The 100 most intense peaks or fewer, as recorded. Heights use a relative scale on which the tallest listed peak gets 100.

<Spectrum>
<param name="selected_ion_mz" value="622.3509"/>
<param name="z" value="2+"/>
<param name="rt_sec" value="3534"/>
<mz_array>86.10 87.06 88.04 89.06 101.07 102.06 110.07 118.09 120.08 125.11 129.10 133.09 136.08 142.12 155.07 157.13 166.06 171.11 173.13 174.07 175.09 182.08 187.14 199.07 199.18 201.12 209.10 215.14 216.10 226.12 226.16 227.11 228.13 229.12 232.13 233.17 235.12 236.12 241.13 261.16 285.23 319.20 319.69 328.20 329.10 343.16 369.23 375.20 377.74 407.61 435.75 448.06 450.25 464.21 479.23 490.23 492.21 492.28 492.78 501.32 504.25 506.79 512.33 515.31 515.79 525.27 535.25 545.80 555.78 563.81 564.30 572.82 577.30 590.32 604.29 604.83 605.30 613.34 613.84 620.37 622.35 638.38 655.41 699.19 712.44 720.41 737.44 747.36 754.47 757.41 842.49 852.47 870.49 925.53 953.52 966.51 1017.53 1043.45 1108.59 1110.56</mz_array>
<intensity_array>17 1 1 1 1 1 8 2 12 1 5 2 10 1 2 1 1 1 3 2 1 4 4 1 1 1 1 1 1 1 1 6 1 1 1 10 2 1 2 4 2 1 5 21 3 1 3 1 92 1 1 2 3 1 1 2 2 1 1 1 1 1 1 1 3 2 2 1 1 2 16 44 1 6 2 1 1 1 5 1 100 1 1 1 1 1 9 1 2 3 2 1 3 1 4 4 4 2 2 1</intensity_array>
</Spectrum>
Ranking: {"FLNDPRRLNV": 0.99}
PTMs: none
Species: Homo sapiens
Stretches of unproven order: F1-L2, P5-R6
Ion assignments: 86.10 [imm(L/I)], 87.06 [imm(N)], 88.04 [imm(D)], 118.09 [y(1)], 120.08 [imm(F)], 228.13 [internal LN], 232.13 [y(2)], 233.17 [a(2)], 261.16 [b(2)], 369.23 [y(6)-17(2+)], 375.20 [b(3)], 377.74 [y(6)(2+)], 450.25 [b(7)(2+)], 490.23 [b(4)], 492.28 [y(8)(2+)], 501.32 [y(4)], 506.79 [b(8)(2+)], 563.81 [b(9)(2+)], 613.34 [parent-18(2+)], 613.84 [parent-17(2+)], 622.35 [parent(2+)], 737.44 [y(6)-17], 754.47 [y(6)], 852.47 [y(7)-17], 966.51 [y(8)-17], 1108.59 [b(9)-18]

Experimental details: In terms of species, the sample is from Homo sapiens. Experimental condition: extract: MHC class I immunoprecipitated peptides. No protease digestion was performed before the peptides were measured. The mass spectrometer was orbitrap.